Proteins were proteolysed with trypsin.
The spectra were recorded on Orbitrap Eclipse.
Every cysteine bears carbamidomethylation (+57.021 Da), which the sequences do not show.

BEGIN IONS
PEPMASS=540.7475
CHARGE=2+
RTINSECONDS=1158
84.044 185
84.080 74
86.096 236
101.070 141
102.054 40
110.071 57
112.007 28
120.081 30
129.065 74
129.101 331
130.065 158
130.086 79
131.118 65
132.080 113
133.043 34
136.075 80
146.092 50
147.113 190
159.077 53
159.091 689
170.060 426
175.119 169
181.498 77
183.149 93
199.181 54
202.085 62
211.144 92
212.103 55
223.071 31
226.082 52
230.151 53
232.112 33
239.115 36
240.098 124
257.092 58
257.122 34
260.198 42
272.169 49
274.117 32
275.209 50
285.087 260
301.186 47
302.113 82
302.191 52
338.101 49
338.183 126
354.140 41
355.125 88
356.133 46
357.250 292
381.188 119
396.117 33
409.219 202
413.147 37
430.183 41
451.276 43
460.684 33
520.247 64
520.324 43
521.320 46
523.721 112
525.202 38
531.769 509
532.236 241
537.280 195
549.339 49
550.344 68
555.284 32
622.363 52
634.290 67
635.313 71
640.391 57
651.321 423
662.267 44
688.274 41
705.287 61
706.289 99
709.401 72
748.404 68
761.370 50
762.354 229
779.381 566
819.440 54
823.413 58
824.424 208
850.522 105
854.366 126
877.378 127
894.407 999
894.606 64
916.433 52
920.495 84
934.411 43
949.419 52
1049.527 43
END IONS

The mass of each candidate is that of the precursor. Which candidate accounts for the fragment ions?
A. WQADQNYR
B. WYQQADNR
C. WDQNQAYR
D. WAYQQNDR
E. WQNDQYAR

Choice C, WDQNQAYR. Number of matched b and y ions: 3 for A, 2 for B, 8 for C, 2 for D and 4 for E.

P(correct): 0.99
Fragment assignments:
175.119,y1
338.183,y2
409.219,y3
537.280,y4
651.321,y5
779.381,y6
894.407,y7
302.113,b2
520.247,y4-NH3
634.290,y5-NH3
762.354,y6-NH3
877.378,y7-NH3
413.147,b3-NH3
274.117,a2
532.236,precursor-NH3²⁺
84.044,immonium Q-NH3
101.070,immonium Q
136.075,immonium Y
159.091,immonium W